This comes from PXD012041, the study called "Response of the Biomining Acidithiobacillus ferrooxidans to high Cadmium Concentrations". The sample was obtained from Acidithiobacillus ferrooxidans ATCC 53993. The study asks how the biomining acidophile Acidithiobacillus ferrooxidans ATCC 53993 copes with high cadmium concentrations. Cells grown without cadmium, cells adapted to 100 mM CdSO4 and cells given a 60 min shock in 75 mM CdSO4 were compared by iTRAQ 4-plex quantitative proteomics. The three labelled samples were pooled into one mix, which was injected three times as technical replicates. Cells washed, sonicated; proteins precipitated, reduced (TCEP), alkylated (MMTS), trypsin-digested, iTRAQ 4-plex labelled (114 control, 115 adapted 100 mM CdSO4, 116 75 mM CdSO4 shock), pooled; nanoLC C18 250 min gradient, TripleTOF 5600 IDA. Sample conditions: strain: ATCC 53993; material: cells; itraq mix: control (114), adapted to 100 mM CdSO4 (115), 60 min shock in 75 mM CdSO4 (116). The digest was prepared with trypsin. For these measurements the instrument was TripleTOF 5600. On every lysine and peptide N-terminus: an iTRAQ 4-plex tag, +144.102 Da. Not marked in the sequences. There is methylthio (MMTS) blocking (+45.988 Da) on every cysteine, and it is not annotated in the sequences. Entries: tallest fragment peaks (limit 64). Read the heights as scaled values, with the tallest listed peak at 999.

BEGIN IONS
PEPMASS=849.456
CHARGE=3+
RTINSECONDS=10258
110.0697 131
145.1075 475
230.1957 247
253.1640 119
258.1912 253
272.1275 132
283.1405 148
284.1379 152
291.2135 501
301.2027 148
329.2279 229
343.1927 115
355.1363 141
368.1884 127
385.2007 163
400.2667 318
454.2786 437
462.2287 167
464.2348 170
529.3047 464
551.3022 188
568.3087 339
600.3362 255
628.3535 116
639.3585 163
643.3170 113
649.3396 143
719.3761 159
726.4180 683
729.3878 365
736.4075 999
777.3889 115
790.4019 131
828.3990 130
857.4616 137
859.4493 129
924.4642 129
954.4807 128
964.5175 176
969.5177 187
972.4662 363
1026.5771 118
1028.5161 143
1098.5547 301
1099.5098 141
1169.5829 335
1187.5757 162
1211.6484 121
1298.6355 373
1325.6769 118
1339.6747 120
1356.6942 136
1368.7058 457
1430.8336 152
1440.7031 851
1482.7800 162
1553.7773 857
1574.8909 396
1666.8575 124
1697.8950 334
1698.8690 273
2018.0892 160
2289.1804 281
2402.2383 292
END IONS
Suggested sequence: IAAEAEQDLRDLLDIPANYK
Estimated confidence: confident
Not ruled out: none in contention
Theoretical neutral mass: 2545.3632 Da | Cleavages seen: 15 of 19
Fragment annotation:
m/z 145.11: whole tag
m/z 230.20: a1
m/z 258.19: b1
m/z 283.14: int PAN
m/z 291.21: y1
m/z 329.23: b2
m/z 400.27: b3
m/z 454.28: y2
m/z 529.30: b4
m/z 551.30: y3-NH3
m/z 600.34: b5
m/z 639.36: y4
m/z 719.38: y5-NH3
m/z 729.39: b6
m/z 736.41: y5
m/z 857.46: b7
m/z 954.48: b8-H2O
m/z 964.52: y7
m/z 972.47: b8
m/z 1339.67: b11-NH3
m/z 1356.69: b11
m/z 1574.89: y12
m/z 1697.90: b14
m/z 2018.09: y16
m/z 2289.18: y19